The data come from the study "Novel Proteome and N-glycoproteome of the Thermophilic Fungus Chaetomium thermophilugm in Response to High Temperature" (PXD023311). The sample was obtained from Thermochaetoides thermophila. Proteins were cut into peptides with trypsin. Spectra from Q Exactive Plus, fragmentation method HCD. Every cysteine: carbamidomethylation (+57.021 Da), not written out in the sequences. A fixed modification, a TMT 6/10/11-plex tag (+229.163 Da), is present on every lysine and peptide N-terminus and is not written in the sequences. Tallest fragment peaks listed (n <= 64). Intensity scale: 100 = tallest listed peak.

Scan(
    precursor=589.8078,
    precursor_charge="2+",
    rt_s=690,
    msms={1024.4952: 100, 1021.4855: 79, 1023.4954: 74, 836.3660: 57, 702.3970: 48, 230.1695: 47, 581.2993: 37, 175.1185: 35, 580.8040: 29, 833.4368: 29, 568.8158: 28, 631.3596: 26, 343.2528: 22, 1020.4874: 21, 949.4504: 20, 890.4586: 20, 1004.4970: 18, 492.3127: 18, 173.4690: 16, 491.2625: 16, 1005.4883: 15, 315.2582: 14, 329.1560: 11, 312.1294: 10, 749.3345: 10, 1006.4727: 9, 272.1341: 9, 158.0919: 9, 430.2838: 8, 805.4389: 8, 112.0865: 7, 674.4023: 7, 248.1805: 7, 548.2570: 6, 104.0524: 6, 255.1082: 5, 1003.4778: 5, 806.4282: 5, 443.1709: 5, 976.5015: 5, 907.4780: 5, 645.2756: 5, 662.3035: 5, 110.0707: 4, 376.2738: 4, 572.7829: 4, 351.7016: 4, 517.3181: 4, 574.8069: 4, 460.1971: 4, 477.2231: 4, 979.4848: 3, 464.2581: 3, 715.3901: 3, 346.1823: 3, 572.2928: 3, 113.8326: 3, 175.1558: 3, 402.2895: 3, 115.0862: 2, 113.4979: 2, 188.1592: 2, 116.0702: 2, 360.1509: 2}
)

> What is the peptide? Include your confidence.
LSSNAMGNR (almost certain)

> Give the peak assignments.
- 104.05: imm. M
- 112.09: imm. R-NH3
- 158.09: y_1-NH3
- 175.12: y_1
- 230.17: intact tag
- 272.13: y_2-NH3
- 315.26: a_1
- 329.16: y_3-NH3
- 343.25: b_1
- 346.18: y_3
- 360.15: internal SSNA
- 402.29: a_2
- 430.28: b_2
- 460.20: y_4-NH3
- 477.22: y_4
- 517.32: b_3
- 548.26: y_5
- 580.80: precursor-H2O(2+)
- 581.30: precursor-NH3(2+)
- 631.36: b_4
- 645.28: y_6-NH3
- 662.30: y_6
- 674.40: a_5
- 702.40: b_5
- 749.33: y_7
- 805.44: a_6
- 833.44: b_6
- 836.37: y_8
- 890.46: b_7
- 976.50: a_8
- 1004.50: b_8

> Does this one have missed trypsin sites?
No missed sites.